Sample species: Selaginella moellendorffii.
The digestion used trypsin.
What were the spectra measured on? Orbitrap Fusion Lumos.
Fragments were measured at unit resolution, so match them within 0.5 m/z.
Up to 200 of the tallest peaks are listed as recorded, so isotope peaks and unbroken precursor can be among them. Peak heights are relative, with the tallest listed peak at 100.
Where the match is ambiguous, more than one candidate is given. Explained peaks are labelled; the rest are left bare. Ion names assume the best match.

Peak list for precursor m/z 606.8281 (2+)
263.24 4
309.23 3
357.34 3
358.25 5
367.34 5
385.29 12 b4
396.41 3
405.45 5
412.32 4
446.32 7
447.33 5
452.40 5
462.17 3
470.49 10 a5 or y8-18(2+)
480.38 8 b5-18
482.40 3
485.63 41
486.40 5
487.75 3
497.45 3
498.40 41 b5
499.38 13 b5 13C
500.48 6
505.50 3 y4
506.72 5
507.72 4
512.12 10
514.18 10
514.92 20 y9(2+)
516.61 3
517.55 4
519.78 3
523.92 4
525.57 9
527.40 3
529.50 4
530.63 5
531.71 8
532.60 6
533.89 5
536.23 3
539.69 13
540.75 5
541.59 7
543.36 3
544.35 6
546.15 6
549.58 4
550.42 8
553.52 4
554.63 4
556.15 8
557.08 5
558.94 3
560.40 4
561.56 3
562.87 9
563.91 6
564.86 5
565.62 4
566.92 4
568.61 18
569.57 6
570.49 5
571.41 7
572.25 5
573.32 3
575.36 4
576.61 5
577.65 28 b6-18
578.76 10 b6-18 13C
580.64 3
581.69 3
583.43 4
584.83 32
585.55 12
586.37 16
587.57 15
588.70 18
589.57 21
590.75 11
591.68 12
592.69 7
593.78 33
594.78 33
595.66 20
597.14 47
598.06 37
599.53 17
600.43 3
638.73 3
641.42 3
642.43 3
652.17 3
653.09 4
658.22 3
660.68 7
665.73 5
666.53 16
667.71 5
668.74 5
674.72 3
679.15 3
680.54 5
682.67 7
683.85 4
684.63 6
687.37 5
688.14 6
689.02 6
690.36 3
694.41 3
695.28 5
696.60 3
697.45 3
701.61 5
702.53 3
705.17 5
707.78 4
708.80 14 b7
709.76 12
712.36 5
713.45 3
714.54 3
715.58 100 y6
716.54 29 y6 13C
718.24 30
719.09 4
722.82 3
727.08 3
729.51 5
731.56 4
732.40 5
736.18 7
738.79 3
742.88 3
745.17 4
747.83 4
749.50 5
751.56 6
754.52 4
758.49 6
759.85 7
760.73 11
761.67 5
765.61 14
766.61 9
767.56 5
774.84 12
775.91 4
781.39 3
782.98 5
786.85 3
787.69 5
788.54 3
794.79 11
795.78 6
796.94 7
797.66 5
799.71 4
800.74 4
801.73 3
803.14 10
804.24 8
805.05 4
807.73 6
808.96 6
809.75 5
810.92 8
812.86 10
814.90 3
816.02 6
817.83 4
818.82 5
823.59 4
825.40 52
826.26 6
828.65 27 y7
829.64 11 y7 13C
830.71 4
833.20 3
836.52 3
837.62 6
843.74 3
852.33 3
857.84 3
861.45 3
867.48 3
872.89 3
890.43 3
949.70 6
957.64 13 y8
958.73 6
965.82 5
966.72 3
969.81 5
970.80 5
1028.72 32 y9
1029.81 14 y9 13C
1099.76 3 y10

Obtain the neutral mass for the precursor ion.
The value is 1211.642 Da, the product of (m/z − 1.00728) and 2.

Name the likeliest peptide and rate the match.
* LAAELPIFMAH: 98%

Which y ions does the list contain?
y4, y6, y7, y8, y9 and y10.

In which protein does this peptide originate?
Phospholipase/carboxylesterase/thioesterase domain-containing protein (SELMODRAFT_152462, D8S4L1), residues 180 to 190 (not unique: other genes encoding it, 1).